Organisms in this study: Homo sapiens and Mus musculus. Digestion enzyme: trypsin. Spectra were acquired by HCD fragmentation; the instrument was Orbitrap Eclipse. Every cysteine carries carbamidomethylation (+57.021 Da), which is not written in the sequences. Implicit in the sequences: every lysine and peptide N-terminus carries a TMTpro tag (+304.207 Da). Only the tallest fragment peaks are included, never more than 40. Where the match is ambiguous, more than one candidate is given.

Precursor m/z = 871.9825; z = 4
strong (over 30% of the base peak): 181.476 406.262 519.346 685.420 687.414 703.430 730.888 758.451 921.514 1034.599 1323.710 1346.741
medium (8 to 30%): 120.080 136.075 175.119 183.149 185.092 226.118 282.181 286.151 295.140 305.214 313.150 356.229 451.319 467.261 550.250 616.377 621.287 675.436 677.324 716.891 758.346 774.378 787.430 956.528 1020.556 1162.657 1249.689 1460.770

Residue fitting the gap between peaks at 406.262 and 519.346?
Taking the difference yields 113.084, in agreement with leucine or isoleucine (L/I), residue mass 113.084.

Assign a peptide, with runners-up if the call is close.
TLPSPPPEEAHLPLAGQVPSQLYAASLLQR - firm, 99%

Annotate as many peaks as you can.
703.430	b4
921.514	y8
1346.741	y12
519.346	b2
758.451	y7
730.888	b11^2+
406.262	b1
687.414	y6
1034.599	y9
685.420	b4-18
1323.710	b10
313.150	PSQ internal
787.430	b12^2+
136.075	Y immonium
175.119	y1
1020.556	b17^2+
1249.689	y11
295.140	PSQ-18 internal
616.377	y5
675.436	a4
467.261	PLAGQ internal
1460.770	b11
621.287	PPPEEA internal
185.092	PS internal
1162.657	y10
282.181	PLA internal
677.324	PEEAHL internal
305.214	intact tag
286.151	y2-17
550.250	PPPEE internal
956.528	b16^2+

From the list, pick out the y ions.
y1, y5, y6, y7, y8, y9, y10, y11 and y12.